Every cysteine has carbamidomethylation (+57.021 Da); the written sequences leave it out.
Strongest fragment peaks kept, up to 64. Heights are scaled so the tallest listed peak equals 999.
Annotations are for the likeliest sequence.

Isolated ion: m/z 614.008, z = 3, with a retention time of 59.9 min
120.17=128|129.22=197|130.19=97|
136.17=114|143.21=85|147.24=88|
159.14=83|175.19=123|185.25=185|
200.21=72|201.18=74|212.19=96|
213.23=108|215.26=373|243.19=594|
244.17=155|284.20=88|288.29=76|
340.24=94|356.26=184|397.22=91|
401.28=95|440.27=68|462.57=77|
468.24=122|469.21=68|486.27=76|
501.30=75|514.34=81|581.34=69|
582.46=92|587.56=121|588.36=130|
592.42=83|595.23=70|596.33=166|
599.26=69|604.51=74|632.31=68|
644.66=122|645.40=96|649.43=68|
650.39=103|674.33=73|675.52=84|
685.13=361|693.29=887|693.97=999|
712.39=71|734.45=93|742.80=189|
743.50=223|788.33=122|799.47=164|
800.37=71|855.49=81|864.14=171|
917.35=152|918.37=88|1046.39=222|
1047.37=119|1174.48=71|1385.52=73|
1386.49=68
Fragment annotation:
y(1)+	175.19
y(2)+	288.29
y(3)+	401.28
y(3)++	201.18
y(4)+	514.34
y(5)+	674.33
y(6)+	788.33
y(7)+	917.35
y(8)+	1046.39
y(9)+	1174.48
y(10)++	644.66
y(11)+	1385.52
y(11)++	693.29
y(12)++	742.80
y(13)++	799.47
y(14)++	864.14
b(2)+	243.19
b(3)+	356.26
b(6)-NH3+	649.43
a(2)+	215.26
y(7)+ isotope	918.37
y(8)+ isotope	1047.37
y(11)+ isotope	1386.49
Peptide matches:
- IEIVPNKEENCLIIR (confidence 0.99)
Mods: only the fixed ones; Bond coverage: 14 of 14; Neutral mass: 1839.002 Da; Stretches of unproven order: none

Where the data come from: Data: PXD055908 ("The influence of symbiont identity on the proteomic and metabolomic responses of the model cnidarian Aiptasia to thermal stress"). Sample origin: Exaiptasia diaphana. Sample details: material: host tissue fraction (symbionts removed). The digesting enzyme was trypsin. Mass spectrometer Orbitrap Fusion Lumos, fragmentation HCD. Fragment tolerance: 0.5 m/z.